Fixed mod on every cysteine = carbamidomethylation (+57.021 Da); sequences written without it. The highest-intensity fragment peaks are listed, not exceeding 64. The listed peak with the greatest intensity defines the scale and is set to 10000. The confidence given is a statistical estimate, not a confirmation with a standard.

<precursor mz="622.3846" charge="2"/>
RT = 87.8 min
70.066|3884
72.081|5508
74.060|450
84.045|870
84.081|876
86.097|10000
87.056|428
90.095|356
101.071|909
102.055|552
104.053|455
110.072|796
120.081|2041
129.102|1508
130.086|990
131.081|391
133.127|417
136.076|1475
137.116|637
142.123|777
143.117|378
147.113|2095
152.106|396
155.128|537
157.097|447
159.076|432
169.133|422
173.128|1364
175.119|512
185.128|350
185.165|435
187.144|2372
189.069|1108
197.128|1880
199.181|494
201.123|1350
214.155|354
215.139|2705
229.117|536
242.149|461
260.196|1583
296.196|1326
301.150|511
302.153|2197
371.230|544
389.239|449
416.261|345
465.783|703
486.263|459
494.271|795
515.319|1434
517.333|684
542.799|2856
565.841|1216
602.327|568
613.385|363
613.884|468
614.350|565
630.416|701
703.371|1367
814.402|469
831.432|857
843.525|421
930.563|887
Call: LTVSNVLKEIK [0.99]
Modifications: none; Monoisotopic mass: 1242.7547 Da; Backbone bonds with an ion: 9 of 10; Taxon: Homo sapiens
Peak assignments:
  86.097 immonium L/I
  72.081 immonium V
  215.139 b2
  187.144 a2
  147.113 y1
  197.128 b2-H2O
  260.196 y2
  129.102 y1-H2O
  515.319 y9^2
  173.128 int. TV-CO
  201.123 int. TV
  296.196 b3-H2O
  565.841 y10^2
  130.086 y1-NH3
  930.563 y8
  84.081 immonium K-NH3
  84.045 immonium E-H2O
  465.783 y8^2
  630.416 y5
  517.333 y4
  614.350 b6
  102.055 immonium E
  371.230 y3-H2O
  301.150 int. VSN
  74.060 immonium T
  389.239 y3
  87.056 immonium N
  843.525 y7

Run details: Organism(s): Homo sapiens. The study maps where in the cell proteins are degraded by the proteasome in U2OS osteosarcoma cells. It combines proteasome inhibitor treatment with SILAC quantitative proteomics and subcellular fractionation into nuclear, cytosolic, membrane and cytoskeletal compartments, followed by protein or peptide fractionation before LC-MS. Enzymatic digestion was performed using trypsin. Fragmentation | HCD.